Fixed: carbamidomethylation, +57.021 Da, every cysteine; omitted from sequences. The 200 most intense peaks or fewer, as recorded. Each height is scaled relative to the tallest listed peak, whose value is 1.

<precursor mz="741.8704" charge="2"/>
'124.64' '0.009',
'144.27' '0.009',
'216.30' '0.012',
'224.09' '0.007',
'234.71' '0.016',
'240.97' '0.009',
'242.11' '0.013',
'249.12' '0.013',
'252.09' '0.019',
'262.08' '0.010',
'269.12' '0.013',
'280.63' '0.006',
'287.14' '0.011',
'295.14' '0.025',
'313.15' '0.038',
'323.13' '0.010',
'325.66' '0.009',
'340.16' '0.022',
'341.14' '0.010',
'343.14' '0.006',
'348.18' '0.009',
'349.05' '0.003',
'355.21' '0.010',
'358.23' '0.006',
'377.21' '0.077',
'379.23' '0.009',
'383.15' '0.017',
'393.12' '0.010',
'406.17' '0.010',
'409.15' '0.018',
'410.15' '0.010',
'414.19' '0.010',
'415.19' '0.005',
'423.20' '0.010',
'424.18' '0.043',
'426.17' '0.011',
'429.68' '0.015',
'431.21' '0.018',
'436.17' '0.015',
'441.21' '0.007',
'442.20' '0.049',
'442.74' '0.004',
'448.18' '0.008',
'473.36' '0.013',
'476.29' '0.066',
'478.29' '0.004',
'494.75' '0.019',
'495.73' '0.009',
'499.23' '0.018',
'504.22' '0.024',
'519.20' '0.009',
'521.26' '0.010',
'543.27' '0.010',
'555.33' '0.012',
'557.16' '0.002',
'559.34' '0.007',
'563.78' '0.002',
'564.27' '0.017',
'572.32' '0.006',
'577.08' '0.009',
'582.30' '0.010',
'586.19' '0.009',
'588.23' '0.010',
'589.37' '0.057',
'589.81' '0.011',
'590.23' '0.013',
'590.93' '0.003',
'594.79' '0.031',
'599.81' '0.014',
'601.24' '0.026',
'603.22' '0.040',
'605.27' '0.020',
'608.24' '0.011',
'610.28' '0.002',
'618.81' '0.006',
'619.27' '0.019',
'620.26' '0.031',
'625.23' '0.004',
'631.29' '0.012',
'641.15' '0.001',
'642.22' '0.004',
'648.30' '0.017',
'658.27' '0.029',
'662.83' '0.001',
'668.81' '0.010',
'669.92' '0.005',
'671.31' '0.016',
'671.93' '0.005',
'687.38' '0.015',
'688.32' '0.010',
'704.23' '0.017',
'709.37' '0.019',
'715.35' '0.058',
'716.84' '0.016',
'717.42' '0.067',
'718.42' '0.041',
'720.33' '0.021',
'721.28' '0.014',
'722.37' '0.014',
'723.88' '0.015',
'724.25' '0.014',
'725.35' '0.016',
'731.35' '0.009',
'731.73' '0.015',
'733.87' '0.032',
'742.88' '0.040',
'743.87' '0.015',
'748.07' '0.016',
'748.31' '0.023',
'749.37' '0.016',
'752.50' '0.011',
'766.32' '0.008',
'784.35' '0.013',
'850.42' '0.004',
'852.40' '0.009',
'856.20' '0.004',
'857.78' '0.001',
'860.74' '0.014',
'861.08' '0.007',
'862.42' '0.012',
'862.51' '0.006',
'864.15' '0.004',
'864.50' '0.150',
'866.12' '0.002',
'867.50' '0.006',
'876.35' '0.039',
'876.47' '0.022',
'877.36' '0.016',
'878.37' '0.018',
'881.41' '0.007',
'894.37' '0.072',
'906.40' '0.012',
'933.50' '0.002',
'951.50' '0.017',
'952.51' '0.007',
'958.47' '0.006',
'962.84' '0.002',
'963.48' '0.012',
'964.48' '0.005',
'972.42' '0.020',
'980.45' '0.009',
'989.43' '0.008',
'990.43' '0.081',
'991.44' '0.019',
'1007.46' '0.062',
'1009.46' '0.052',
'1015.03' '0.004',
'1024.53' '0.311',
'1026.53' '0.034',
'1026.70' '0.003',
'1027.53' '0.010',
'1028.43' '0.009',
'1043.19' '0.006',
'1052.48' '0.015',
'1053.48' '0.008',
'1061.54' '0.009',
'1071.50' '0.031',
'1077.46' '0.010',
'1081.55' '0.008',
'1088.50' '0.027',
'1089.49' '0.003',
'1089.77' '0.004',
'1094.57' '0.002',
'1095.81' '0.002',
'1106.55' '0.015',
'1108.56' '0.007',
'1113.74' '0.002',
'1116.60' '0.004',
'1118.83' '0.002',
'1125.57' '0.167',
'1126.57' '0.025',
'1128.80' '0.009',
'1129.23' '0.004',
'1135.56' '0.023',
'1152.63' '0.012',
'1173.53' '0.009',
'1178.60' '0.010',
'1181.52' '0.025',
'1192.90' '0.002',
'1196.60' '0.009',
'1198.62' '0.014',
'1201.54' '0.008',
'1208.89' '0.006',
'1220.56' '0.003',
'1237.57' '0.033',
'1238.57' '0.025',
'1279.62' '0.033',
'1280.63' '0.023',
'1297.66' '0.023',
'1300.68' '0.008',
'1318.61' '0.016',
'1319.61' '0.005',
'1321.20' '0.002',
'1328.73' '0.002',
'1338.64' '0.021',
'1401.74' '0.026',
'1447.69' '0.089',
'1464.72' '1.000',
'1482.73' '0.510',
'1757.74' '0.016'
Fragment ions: 1482.73: precursor, 1024.53: y8, 1125.57: y9, 864.50: y7, 990.43: b9-NH3, 377.21: y3, 894.37: b8, 717.42: y6, 476.29: y4, 1007.46: b9, 589.37: y5, 442.20: b5-NH3, 718.42: y6 M+1, 876.35: b8-H2O, 1279.62: y11-H2O, 1237.57: b11, 1088.50: b10-H2O, 601.24: b6-H2O, 1238.57: b11 M+1, 1126.57: y9 M+1, 748.31: b7-H2O, 1297.66: y11, 1280.63: y11-H2O M+1, 340.16: b4-H2O, 409.15: internal TCF, 877.36: b8-H2O M+1, 1318.61: b12-H2O, 436.17: internal CFQ, 1106.55: b10, 269.12: b3-H2O, 287.14: b3, 589.81: y10-H2O++, 341.14: b4-NH3, 1178.60: y10-H2O, 410.15: internal TCF M+1, 1196.60: y10, 989.43: b9-H2O, 766.32: b7, 1108.56: y9-NH3, 441.21: b5-H2O, 1319.61: b12-H2O M+1
Sequence: QGTATCFQIVMVK (near certain, 99%)
Mods: only the fixed ones
Formula: C64H107N17O19S2
Precursor mass error: -7.3 ppm
Matched intensity: 42%
Bonds covered: 10 of 12
Observed mass: 1481.726 Da
Residues whose order the peaks leave open: Q1-G2, V12-K13

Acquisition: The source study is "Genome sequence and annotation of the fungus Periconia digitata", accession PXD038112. The sample is from Periconia digitata. Recorded for this sample: strain: Y3 (CNCM I-4278); material: mycelium. The digest was prepared with trypsin. MS instrument: timsTOF Pro.